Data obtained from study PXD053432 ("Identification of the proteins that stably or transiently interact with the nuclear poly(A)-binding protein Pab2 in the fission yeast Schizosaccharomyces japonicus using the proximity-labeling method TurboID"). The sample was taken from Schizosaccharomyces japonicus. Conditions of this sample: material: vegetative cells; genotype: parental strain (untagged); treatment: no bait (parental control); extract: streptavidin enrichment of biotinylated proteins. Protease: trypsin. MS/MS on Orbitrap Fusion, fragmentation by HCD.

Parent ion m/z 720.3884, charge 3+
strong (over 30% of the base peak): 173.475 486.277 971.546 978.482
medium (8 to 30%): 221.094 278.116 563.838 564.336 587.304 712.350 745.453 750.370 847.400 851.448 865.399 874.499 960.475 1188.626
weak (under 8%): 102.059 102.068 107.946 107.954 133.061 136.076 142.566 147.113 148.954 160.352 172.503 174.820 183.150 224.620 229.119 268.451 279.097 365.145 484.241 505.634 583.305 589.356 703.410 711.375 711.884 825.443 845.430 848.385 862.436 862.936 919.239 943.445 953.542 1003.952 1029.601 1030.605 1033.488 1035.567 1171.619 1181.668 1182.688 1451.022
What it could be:
1) DIYKDETLPIPEGVTVEIK (90%)
Elemental formula: C98H159N21O33
Calculated monoisotopic mass: 2158.1409 Da
Cleavages seen: 8 of 18
Organism: Schizosaccharomyces japonicus
Order not fixed by the main ion series: D1-I2, Y3-T7, P9-I10, G13-V14, T15-I18
Fragment annotation:
147.113	y1 +K
589.356	y5
745.453	y7 +GV
874.499	y8 +E
971.546	y9 +P
486.277	y9^2
1181.668	y11 +PI
229.119	b2 +DI
865.399	b7
978.482	b8 +L
1188.626	b10 +PI
953.542	y9-H2O
847.400	b7-H2O
848.385	b7-NH3
960.475	b8-H2O
484.241	int(PEGVT)
136.076	Imm-Y